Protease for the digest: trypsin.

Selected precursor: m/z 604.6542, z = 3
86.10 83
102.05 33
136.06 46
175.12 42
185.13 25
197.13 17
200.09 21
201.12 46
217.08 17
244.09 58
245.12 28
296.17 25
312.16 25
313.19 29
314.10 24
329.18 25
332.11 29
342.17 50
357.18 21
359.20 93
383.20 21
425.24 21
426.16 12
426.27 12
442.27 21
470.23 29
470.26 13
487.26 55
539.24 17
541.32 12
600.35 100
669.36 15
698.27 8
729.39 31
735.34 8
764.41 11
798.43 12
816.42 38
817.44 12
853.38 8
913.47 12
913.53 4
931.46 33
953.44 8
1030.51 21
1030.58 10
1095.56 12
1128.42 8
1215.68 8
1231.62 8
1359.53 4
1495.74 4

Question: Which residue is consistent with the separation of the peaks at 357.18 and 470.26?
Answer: The gap is 113.08, which matches leucine or isoleucine (L/I), residue mass 113.08.

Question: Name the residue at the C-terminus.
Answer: That is arginine (R).

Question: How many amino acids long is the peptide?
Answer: Its length is 17 residues.

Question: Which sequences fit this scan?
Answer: GADLLQALVDSELQPSR (0.99)

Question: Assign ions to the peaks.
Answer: 600.35: y5, 359.20: y3, 86.10: immonium L/I, 244.09: b3, 487.26: y4, 342.17: y3-NH3, 175.12: y1, 816.42: y7, 102.05: immonium E, 931.46: y8, 729.39: y6, 313.19: LQA internal, 332.11: DSE internal, 470.23: y4-NH3, 245.12: y2-NH3, 329.18: a4, 314.10: DSE-H2O internal, 1030.51: y9, 442.27: a5, 357.18: b4, 217.08: SE internal, 669.36: b7, 470.26: b5, 426.27: LLQA internal, 798.43: y7-H2O, 764.41: b8-H2O